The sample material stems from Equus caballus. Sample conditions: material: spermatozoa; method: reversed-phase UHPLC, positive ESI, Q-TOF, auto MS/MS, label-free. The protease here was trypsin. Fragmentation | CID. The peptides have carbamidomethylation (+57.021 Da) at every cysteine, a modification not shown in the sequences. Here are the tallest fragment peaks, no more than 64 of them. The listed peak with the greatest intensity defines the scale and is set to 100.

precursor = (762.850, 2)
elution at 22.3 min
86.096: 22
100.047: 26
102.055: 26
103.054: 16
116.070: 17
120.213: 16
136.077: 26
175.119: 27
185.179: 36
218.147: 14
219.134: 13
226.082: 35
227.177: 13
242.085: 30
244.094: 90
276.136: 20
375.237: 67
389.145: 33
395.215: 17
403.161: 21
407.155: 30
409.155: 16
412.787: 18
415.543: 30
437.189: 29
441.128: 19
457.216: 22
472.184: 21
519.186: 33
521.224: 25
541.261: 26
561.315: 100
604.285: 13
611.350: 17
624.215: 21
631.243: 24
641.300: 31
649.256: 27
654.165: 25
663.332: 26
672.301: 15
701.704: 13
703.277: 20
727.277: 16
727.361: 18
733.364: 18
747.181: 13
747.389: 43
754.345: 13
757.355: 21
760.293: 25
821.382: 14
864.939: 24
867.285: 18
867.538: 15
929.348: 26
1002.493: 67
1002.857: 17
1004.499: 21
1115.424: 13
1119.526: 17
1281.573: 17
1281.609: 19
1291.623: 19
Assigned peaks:
y1	175.119
y3	375.237
y4	561.315
y5	747.389
y7	1004.499
y9	1281.609
y9++	641.300
b2	244.094
b3	407.155
b5	649.256
b2-H2O	226.082
b3-H2O	389.145
b5-H2O	631.243
b6-H2O	760.293
a1	102.055
parent-NH3++	754.345
imm. L/I	86.096
imm. Y	136.077
Rank 1: ENYNQEWWSLR
Probability correct: 0.99
Mods: none
Calculated mass: 1523.6793 Da
Matched intensity: 41%
Cleavages seen: 8 of 10
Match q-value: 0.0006
Species: Equus caballus
Precursor neutral mass: 1523.685 Da
Stretches of unproven order: E1-N2, S9-L10